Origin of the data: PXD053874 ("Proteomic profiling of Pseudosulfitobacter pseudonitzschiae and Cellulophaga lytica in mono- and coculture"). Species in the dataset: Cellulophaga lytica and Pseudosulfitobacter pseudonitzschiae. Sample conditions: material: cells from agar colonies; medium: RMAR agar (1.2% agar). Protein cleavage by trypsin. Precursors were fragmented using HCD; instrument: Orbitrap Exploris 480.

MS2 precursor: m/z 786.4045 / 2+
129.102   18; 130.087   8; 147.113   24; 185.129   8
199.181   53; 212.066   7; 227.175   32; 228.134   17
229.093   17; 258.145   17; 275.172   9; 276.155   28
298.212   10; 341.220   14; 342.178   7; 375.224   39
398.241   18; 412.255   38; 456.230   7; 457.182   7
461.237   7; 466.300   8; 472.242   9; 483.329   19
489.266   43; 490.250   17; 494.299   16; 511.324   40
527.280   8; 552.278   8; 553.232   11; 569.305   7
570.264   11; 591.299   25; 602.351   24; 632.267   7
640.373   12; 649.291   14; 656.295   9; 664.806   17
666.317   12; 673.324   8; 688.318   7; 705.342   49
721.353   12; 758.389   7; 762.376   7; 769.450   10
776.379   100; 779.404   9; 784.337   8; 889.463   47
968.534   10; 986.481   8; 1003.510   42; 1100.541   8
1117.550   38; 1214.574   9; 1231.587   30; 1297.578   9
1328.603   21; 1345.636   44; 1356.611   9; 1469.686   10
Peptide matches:
1) ILNNNNLANTDVEK - 0.99
Elemental formula: C65H110N20O25; Calculated monoisotopic mass: 1570.7951 Da; Backbone bonds with an ion: 12 of 13; Precursor neutral mass: 1570.794 Da; Order not fixed by the main ion series: none
Peak assignments:
129.102   18 [y1-H2O]; 130.087   8 [y1-NH3]; 147.113   24 [y1]; 185.129   8 [internal LA]
199.181   53 [a2]; 212.066   7 [?]; 227.175   32 [b2]; 228.134   17 [internal LN]
229.093   17 [internal NN]; 258.145   17 [y2-H2O]; 275.172   9 [?]; 276.155   28 [y2]
298.212   10 [?]; 341.220   14 [b3]; 342.178   7 [internal LNN]; 375.224   39 [y3]
398.241   18 [?]; 412.255   38 [?]; 456.230   7 [?]; 457.182   7 [internal NNNN]
461.237   7 [?]; 466.300   8 [?]; 472.242   9 [y4-H2O]; 483.329   19 [?]
489.266   43 [?]; 490.250   17 [y4]; 494.299   16 [?]; 511.324   40 [?]
527.280   8 [?]; 552.278   8 [b5-NH3]; 553.232   11 [?]; 569.305   7 [b5]
570.264   11 [?]; 591.299   25 [y5]; 602.351   24 [?]; 632.267   7 [?]
640.373   12 [?]; 649.291   14 [?]; 656.295   9 [?]; 664.806   17 [y12-NH3²⁺]
666.317   12 [b6-NH3]; 673.324   8 [y12²⁺]; 688.318   7 [y6-NH3]; 705.342   49 [y6]
721.353   12 [y13-NH3²⁺]; 758.389   7 [?]; 762.376   7 [?]; 769.450   10 [?]
776.379   100 [y7]; 779.404   9 [b7-NH3]; 784.337   8 [?]; 889.463   47 [y8]
968.534   10 [?]; 986.481   8 [y9-NH3]; 1003.510   42 [y9]; 1100.541   8 [?]
1117.550   38 [y10]; 1214.574   9 [y11-NH3]; 1231.587   30 [y11]; 1297.578   9 [?]
1328.603   21 [y12-NH3]; 1345.636   44 [y12]; 1356.611   9 [?]; 1469.686   10 [?]